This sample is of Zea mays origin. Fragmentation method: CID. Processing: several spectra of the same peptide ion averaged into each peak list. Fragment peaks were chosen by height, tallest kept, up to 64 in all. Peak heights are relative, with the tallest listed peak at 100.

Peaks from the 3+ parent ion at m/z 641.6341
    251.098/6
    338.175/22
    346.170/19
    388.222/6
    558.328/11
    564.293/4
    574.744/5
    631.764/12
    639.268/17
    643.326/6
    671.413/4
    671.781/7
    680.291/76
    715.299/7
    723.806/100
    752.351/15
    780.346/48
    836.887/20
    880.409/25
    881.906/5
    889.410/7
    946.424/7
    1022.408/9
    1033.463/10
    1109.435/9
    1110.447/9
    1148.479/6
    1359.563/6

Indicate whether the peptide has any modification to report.
None to report.

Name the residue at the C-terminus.
That is arginine (R).

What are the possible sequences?
- YSIISPNDSGHLDADYR: confident, 99%

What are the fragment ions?
b2+ = 251.098 | y2+ = 338.175 | b3-H2O+ = 346.170 | b5+ = 564.293 | y10++ = 574.744 | y11++ = 631.764 | y5+ = 639.268 | b6-H2O+ = 643.326 | y12-NH3++ = 671.781 | y12++ = 680.291 | y13-NH3++ = 715.299 | y13++ = 723.806 | y6+ = 752.351 | y14++ = 780.346 | y15++ = 836.887 | y16++ = 880.409 | y7+ = 889.410 | y8+ = 946.424 | y9+ = 1033.463 | y10+ = 1148.479 | y12+ = 1359.563

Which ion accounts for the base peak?
The signal at m/z 723.806 corresponds to y13++, namely the last 13 residues (SPNDSGHLDADYR), charge 2+.

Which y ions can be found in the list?
y2, y5, y6, y7, y8, y9, y10, y11, y12, y13, y14, y15 and y16.

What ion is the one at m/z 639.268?
m/z: 639.268 | Ion: y5+ | Description: the last 5 residues (DADYR), charge 1+

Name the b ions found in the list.
b2 and b5.